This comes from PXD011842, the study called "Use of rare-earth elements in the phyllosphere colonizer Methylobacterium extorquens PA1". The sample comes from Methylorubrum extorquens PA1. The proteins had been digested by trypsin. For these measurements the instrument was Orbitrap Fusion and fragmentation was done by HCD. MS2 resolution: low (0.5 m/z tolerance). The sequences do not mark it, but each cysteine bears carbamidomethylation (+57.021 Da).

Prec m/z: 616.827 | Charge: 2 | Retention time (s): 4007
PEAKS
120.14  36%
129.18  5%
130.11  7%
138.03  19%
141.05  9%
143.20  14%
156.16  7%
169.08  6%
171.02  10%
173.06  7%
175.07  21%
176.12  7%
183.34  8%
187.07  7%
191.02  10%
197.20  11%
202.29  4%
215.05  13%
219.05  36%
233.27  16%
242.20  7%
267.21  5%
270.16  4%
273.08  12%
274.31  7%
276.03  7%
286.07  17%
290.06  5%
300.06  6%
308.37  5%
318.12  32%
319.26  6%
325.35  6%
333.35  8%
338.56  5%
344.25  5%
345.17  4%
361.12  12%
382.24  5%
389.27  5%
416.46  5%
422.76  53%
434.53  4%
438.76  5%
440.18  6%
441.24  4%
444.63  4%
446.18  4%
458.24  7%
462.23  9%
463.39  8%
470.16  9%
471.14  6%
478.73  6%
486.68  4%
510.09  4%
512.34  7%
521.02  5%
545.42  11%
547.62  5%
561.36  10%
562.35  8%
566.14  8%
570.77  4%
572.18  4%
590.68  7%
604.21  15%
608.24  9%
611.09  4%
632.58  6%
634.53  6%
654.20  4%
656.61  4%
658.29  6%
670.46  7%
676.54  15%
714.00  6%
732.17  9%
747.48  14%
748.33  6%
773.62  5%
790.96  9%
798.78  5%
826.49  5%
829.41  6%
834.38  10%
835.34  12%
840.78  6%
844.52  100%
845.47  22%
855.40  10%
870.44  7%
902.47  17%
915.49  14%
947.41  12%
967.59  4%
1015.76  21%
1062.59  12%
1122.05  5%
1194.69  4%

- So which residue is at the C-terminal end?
  Arginine, i.e. R.

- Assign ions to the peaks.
  * 175.07 = y1 +R
* 545.42 = y5
* 676.54 = y6 +M
* 747.48 = y7 +A
* 844.52 = y8 +P
* 422.76 = y8(2+)
* 915.49 = y9 +A
* 1062.59 = y10 +F
* 318.12 = b3 +VAF
* 389.27 = b4 +A
* 826.49 = y8-18
* 670.46 = b7-18
* 143.20 = a2
* 120.14 = immonium F
* 748.33 = y7+i
* 845.47 = y8+i

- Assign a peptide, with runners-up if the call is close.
  VAFAPAMADLAR (0.99)

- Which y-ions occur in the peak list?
  y1, y5, y6, y7, y8, y9 and y10.

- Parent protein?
  Quinoprotein relay system zinc metallohydrolase 2 (KEC54_10085, A0AAX3WJV3), residues 244 to 255; number of other genes with the same peptide: 1.

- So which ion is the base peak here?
  m/z 844.52 is assigned as y8, that is, the last 8 residues (PAMADLAR), charge 1+.